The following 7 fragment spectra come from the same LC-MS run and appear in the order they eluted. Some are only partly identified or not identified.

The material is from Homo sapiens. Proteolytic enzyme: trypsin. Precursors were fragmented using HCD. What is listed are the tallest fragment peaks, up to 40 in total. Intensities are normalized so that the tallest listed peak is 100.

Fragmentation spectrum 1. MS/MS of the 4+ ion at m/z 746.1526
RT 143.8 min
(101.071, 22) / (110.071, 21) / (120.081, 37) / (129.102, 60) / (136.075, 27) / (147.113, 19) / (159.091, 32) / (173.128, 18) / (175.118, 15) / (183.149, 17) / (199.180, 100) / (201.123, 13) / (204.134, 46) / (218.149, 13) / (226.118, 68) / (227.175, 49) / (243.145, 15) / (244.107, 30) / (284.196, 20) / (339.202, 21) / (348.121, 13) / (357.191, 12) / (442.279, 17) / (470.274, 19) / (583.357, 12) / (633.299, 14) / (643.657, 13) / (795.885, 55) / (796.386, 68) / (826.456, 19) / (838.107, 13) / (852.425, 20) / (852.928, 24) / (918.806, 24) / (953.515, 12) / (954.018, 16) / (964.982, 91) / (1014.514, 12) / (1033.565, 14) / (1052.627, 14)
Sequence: LLGWIQNKVPQLPITNFNRDWQDGK isolated at M+1
Posterior probability: 90%
Annotation:
(101.071, 22) = imm. Q / (110.071, 21) = ? / (120.081, 37) = imm. F / (129.102, 60) = y(1)-H2O+ / (136.075, 27) = ? / (147.113, 19) = y(1)+ / (159.091, 32) = imm. W / (173.128, 18) = ? / (175.118, 15) = ? / (183.149, 17) = ? / (199.180, 100) = a(2)+ / (201.123, 13) = ? / (204.134, 46) = y(2)+ / (218.149, 13) = ? / (226.118, 68) = int. PQ / (227.175, 49) = b(2)+ / (243.145, 15) = int. NK / (244.107, 30) = int. GW / (284.196, 20) = b(3)+ / (339.202, 21) = int. PQL / (348.121, 13) = ? / (357.191, 12) = int. LGW / (442.279, 17) = a(4)+ / (470.274, 19) = b(4)+ / (583.357, 12) = b(5)+ / (633.299, 14) = y(5)+ / (643.657, 13) = y(16)+++ / (795.885, 55) = y(13)++ / (796.386, 68) = y(13)++ isotope / (826.456, 19) = ? / (838.107, 13) = ? / (852.425, 20) = y(14)++ / (852.928, 24) = y(14)++ isotope / (918.806, 24) = y(23)+++ / (953.515, 12) = ? / (954.018, 16) = ? / (964.982, 91) = y(16)++ / (1014.514, 12) = y(17)++ / (1033.565, 14) = ? / (1052.627, 14) = b(9)+

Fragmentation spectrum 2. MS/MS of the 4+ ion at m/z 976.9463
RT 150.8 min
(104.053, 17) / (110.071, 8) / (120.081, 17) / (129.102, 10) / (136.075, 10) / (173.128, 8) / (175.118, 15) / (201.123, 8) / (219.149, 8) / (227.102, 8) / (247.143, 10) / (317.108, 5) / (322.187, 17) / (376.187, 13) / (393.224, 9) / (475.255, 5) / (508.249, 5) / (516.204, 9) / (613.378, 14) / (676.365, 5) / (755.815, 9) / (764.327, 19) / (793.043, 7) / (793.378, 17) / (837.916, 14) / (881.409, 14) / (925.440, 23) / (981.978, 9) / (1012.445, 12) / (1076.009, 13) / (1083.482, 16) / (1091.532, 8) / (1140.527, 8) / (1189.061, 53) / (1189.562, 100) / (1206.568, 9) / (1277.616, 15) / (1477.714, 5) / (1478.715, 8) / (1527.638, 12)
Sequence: ALHGEATNSMASDNQPEGMISESLDNLESMMPNKVR isolated at M+1
Posterior probability: 90%
Annotation:
(104.053, 17) = imm. M / (110.071, 8) = imm. H / (120.081, 17) = ? / (129.102, 10) = ? / (136.075, 10) = ? / (173.128, 8) = int. IS-CO / (175.118, 15) = y(1)+ / (201.123, 8) = int. IS / (219.149, 8) = ? / (227.102, 8) = int. PE / (247.143, 10) = ? / (317.108, 5) = int. SDN / (322.187, 17) = b(3)+ / (376.187, 13) = ? / (393.224, 9) = ? / (475.255, 5) = ? / (508.249, 5) = b(5)+ / (516.204, 9) = ? / (613.378, 14) = y(5)+ / (676.365, 5) = ? / (755.815, 9) = b(15)-NH3++ / (764.327, 19) = b(15)++ / (793.043, 7) = y(21)+++ / (793.378, 17) = y(21)+++ isotope / (837.916, 14) = ? / (881.409, 14) = b(9)+ / (925.440, 23) = y(16)++ / (981.978, 9) = y(17)++ / (1012.445, 12) = b(10)+ / (1076.009, 13) = y(19)++ / (1083.482, 16) = b(11)+ / (1091.532, 8) = y(9)+ / (1140.527, 8) = y(20)++ / (1189.061, 53) = y(21)++ / (1189.562, 100) = y(21)++ isotope / (1206.568, 9) = ? / (1277.616, 15) = ? / (1477.714, 5) = ? / (1478.715, 8) = ? / (1527.638, 12) = b(15)+

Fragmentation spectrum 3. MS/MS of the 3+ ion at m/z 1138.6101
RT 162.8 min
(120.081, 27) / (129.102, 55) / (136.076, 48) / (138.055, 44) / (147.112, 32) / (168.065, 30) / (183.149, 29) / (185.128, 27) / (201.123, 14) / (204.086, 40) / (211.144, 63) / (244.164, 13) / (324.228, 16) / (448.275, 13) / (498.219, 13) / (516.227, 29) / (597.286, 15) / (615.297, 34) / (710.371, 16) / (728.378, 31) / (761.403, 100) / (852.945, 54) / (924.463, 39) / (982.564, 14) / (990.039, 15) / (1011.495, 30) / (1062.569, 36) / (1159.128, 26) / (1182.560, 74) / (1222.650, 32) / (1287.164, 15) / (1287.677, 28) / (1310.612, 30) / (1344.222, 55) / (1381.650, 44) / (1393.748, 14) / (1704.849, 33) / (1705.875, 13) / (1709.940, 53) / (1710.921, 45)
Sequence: LSAEDLVLEGAGLRVSVPLIAQGNSYPSETTVK
Posterior probability: 80%
Close rivals: LSAEDVLLEGAGLRVSVPLIAQGNSYPSETTVK (5%)
Annotation (first sequence):
(120.081, 27) = ? / (129.102, 55) = y(1)-H2O+ / (136.076, 48) = imm. Y / (138.055, 44) = ? / (147.112, 32) = y(1)+ / (168.065, 30) = ? / (183.149, 29) = int. PL-CO / (185.128, 27) = int. IA / (201.123, 14) = b(2)+ / (204.086, 40) = ? / (211.144, 63) = int. PL / (244.164, 13) = a(3)+ / (324.228, 16) = int. PLI / (448.275, 13) = y(4)+ / (498.219, 13) = b(5)-H2O+ / (516.227, 29) = b(5)+ / (597.286, 15) = ? / (615.297, 34) = int. PSETTV / (710.371, 16) = b(7)-H2O+ / (728.378, 31) = b(7)+ / (761.403, 100) = y(7)+ / (852.945, 54) = y(16)++ / (924.463, 39) = y(8)+ / (982.564, 14) = ? / (990.039, 15) = ? / (1011.495, 30) = y(9)+ / (1062.569, 36) = ? / (1159.128, 26) = ? / (1182.560, 74) = y(11)+ / (1222.650, 32) = y(24)++ / (1287.164, 15) = y(25)++ / (1287.677, 28) = y(25)++ isotope / (1310.612, 30) = y(12)+ / (1344.222, 55) = ? / (1381.650, 44) = y(13)+ / (1393.748, 14) = ? / (1704.849, 33) = y(16)+ / (1705.875, 13) = ? / (1709.940, 53) = b(17)+ / (1710.921, 45) = ?

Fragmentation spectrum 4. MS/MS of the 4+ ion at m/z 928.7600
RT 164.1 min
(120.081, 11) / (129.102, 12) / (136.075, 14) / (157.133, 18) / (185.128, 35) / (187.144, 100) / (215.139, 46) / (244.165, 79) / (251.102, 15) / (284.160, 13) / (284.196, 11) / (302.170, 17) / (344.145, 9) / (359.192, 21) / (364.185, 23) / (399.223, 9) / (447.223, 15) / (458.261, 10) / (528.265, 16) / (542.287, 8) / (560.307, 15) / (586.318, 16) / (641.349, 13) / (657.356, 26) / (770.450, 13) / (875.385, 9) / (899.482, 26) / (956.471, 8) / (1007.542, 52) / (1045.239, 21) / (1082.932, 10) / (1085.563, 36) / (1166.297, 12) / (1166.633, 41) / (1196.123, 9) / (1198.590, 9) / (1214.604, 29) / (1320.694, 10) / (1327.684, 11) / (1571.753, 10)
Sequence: TLSYLLPAIVHINHQPFLERGDGPIC(+57.02)LVLAPTR isolated at M+1
Posterior probability: 55%
Close rivals: anything else (45%)
Annotation:
(120.081, 11) = imm. F / (129.102, 12) = ? / (136.075, 14) = imm. Y / (157.133, 18) = ? / (185.128, 35) = ? / (187.144, 100) = a(2)+ / (215.139, 46) = b(2)+ / (244.165, 79) = ? / (251.102, 15) = int. SY / (284.160, 13) = b(3)-H2O+ / (284.196, 11) = ? / (302.170, 17) = b(3)+ / (344.145, 9) = ? / (359.192, 21) = ? / (364.185, 23) = int. LSY / (399.223, 9) = ? / (447.223, 15) = b(4)-H2O+ / (458.261, 10) = ? / (528.265, 16) = ? / (542.287, 8) = ? / (560.307, 15) = b(5)-H2O+ / (586.318, 16) = ? / (641.349, 13) = ? / (657.356, 26) = ? / (770.450, 13) = ? / (875.385, 9) = ? / (899.482, 26) = ? / (956.471, 8) = ? / (1007.542, 52) = y(27)+++ / (1045.239, 21) = y(28)+++ / (1082.932, 10) = y(29)+++ / (1085.563, 36) = ? / (1166.297, 12) = y(31)+++ / (1166.633, 41) = y(31)+++ isotope / (1196.123, 9) = ? / (1198.590, 9) = ? / (1214.604, 29) = ? / (1320.694, 10) = y(23)++ / (1327.684, 11) = ? / (1571.753, 10) = ?
Probable second peptide in the scan: ALVDELEWEIAQVDPK, charge 2, m/z 927.98; its peaks: 185.13: b(2)+, 244.17: y(2)+, 284.20: b(3)+, 359.19: y(3)+, 399.22: b(4)+, 458.26: y(4)+, 528.27: b(5)+, 586.32: y(5)+, 641.35: b(6)+, 657.36: y(6)+, 899.48: y(8)+, 956.47: b(8)+, 1085.56: y(9)+, 1198.59: b(10)+, 1214.60: y(10)+, 1327.68: y(11)+, 1571.75: y(13)+

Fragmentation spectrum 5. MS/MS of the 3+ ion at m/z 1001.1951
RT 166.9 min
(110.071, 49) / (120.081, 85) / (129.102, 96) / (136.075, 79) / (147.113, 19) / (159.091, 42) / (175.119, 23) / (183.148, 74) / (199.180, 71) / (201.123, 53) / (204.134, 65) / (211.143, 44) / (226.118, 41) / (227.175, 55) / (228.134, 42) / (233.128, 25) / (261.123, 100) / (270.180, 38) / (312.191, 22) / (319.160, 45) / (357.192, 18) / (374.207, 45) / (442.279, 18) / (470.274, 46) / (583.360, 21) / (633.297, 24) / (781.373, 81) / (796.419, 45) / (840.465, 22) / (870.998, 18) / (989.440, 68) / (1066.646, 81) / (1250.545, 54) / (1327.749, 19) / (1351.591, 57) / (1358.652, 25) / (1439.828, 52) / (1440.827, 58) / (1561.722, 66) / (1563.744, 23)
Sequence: LLGWIQNKIPYLPITNFNQNWQDGK isolated at M+1
Posterior probability: 80%
Close rivals: LLGWIQN(+0.98)KIPYLPITNFNQNWQDGK (5%); anything else (15%)
Annotation (first sequence):
(110.071, 49) = ? / (120.081, 85) = imm. F / (129.102, 96) = y(1)-H2O+ / (136.075, 79) = imm. Y / (147.113, 19) = y(1)+ / (159.091, 42) = imm. W / (175.119, 23) = ? / (183.148, 74) = int. IP-CO / (199.180, 71) = a(2)+ / (201.123, 53) = ? / (204.134, 65) = y(2)+ / (211.143, 44) = int. IP / (226.118, 41) = ? / (227.175, 55) = b(2)+ / (228.134, 42) = ? / (233.128, 25) = int. PY-CO / (261.123, 100) = int. PY / (270.180, 38) = ? / (312.191, 22) = int. PIT / (319.160, 45) = y(3)+ / (357.192, 18) = int. LGW / (374.207, 45) = int. IPY / (442.279, 18) = a(4)+ / (470.274, 46) = b(4)+ / (583.360, 21) = b(5)+ / (633.297, 24) = y(5)+ / (781.373, 81) = y(13)++ / (796.419, 45) = ? / (840.465, 22) = ? / (870.998, 18) = ? / (989.440, 68) = y(8)+ / (1066.646, 81) = b(9)+ / (1250.545, 54) = y(10)+ / (1327.749, 19) = ? / (1351.591, 57) = y(11)+ / (1358.652, 25) = ? / (1439.828, 52) = b(12)+ / (1440.827, 58) = b(12)+ isotope / (1561.722, 66) = y(13)+ / (1563.744, 23) = ?

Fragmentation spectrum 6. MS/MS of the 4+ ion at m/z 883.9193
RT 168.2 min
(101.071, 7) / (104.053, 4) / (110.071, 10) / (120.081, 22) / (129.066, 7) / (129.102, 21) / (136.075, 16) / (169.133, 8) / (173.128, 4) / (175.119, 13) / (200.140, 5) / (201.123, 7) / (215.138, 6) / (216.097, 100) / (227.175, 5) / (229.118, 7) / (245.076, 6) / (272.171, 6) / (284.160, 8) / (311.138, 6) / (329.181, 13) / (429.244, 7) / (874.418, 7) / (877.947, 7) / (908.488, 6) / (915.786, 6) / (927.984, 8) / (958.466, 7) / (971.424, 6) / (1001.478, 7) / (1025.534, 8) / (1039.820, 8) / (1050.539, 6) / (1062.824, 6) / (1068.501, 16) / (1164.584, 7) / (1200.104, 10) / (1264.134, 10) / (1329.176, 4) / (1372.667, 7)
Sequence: TNISDEESEQ(+0.98)ATEMLVHNAQNLMQSVKETVR
Posterior probability: 70%
Close rivals: TNISDEESEQATEMLVHNAQNLMQSVKETVR isolated at M+1 (10%); anything else (20%)
Annotation (first sequence):
(101.071, 7) = imm. Q / (104.053, 4) = imm. M / (110.071, 10) = imm. H / (120.081, 22) = ? / (129.066, 7) = ? / (129.102, 21) = ? / (136.075, 16) = ? / (169.133, 8) = ? / (173.128, 4) = int. IS-CO / (175.119, 13) = y(1)+ / (200.140, 5) = ? / (201.123, 7) = int. IS / (215.138, 6) = ? / (216.097, 100) = b(2)+ / (227.175, 5) = ? / (229.118, 7) = ? / (245.076, 6) = int. DE / (272.171, 6) = ? / (284.160, 8) = ? / (311.138, 6) = ? / (329.181, 13) = b(3)+ / (429.244, 7) = ? / (874.418, 7) = ? / (877.947, 7) = y(15)++ / (908.488, 6) = ? / (915.786, 6) = ? / (927.984, 8) = ? / (958.466, 7) = y(25)+++ / (971.424, 6) = ? / (1001.478, 7) = y(26)+++ / (1025.534, 8) = ? / (1039.820, 8) = y(27)+++ / (1050.539, 6) = ? / (1062.824, 6) = ? / (1068.501, 16) = ? / (1164.584, 7) = y(20)++ / (1200.104, 10) = y(21)++ / (1264.134, 10) = ? / (1329.176, 4) = ? / (1372.667, 7) = y(24)++

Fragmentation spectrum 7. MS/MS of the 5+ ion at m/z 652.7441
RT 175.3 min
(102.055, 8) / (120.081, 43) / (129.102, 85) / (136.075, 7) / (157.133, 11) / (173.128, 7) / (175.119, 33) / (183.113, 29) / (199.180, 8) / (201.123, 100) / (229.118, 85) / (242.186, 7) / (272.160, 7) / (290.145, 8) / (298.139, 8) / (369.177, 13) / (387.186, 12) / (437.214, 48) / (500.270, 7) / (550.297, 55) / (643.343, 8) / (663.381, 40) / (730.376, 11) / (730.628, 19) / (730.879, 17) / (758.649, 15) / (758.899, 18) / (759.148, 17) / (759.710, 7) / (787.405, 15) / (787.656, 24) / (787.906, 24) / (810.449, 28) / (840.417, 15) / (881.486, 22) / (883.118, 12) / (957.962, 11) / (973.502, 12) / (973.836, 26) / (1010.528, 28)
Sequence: IDLSAIKIEFSKEQQDEFKEAFLLFDR
Posterior probability: 99%
Annotation:
(102.055, 8) = imm. E / (120.081, 43) = imm. F / (129.102, 85) = ? / (136.075, 7) = ? / (157.133, 11) = ? / (173.128, 7) = ? / (175.119, 33) = y(1)+ / (183.113, 29) = ? / (199.180, 8) = ? / (201.123, 100) = a(2)+ / (229.118, 85) = b(2)+ / (242.186, 7) = int. IK / (272.160, 7) = int. LSA / (290.145, 8) = y(2)+ / (298.139, 8) = ? / (369.177, 13) = ? / (387.186, 12) = int. DLSA / (437.214, 48) = y(3)+ / (500.270, 7) = b(5)+ / (550.297, 55) = y(4)+ / (643.343, 8) = y(10)++ / (663.381, 40) = y(5)+ / (730.376, 11) = ? / (730.628, 19) = ? / (730.879, 17) = ? / (758.649, 15) = ? / (758.899, 18) = ? / (759.148, 17) = ? / (759.710, 7) = y(18)+++ / (787.405, 15) = ? / (787.656, 24) = ? / (787.906, 24) = ? / (810.449, 28) = y(6)+ / (840.417, 15) = y(20)+++ / (881.486, 22) = y(7)+ / (883.118, 12) = y(21)+++ / (957.962, 11) = y(15)++ / (973.502, 12) = y(24)+++ / (973.836, 26) = y(24)+++ isotope / (1010.528, 28) = y(8)+